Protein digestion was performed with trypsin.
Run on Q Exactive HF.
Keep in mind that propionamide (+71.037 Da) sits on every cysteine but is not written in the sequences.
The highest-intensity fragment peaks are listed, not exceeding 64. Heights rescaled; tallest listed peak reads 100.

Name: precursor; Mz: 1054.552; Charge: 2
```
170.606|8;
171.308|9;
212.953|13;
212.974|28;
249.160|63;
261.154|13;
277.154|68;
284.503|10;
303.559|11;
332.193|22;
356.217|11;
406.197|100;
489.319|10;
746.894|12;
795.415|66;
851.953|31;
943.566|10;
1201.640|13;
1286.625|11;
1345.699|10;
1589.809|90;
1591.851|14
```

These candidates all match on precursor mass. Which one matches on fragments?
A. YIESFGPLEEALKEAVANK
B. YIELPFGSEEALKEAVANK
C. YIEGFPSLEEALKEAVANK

YIELPFGSEEALKEAVANK, listed as B. Ion matches (b and y): 7 for A, 11 for B and 7 for C.

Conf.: 0.99
Peak labels:
249.16: a2
261.15: y2
277.15: b2
332.19: y3
356.22: int. IEL
406.20: b3
746.89: y14++
795.42: y15++
851.95: y16++
943.57: y9
1201.64: y11
1345.70: y13
1589.81: y15